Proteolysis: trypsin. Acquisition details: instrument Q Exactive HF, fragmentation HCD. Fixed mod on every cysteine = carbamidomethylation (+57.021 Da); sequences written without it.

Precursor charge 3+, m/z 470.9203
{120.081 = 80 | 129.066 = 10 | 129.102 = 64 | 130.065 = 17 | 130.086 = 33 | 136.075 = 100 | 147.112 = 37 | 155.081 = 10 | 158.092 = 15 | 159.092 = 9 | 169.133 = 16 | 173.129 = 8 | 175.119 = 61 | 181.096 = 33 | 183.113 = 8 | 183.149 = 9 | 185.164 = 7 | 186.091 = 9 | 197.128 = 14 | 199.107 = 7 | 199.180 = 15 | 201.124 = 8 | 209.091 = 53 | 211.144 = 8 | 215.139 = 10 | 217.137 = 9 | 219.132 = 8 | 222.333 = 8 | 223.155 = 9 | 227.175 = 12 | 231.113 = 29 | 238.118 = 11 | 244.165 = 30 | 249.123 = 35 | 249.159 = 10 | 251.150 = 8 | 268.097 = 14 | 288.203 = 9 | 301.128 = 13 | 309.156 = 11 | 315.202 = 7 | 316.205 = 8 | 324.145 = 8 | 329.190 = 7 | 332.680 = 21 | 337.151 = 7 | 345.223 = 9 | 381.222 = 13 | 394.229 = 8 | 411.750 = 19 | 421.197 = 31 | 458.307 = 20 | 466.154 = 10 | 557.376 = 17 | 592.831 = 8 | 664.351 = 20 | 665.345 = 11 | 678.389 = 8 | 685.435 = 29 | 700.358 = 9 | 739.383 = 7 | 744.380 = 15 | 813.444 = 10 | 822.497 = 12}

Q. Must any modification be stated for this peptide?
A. Negative.

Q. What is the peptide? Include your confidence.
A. EPGAAYHQVGLLR
Conf.: 0.99
Alternative assignments: none

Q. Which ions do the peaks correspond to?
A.
Imm-Y: 136.075
y1-NH3: 158.092
y1: 175.119
a2: 199.107
b2-H2O: 209.091
y2: 288.203
b4-H2O: 337.151
y7^2: 411.750
y4: 458.307
y5: 557.376
y11^2: 592.831
y6: 685.435
y7: 822.497

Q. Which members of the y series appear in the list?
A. y1, y2, y4, y5, y6, y7 and y11.

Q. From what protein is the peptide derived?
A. tRNA-specific adenosine deaminase 1 (Adat1, Q9JHI2), residues 268 to 280.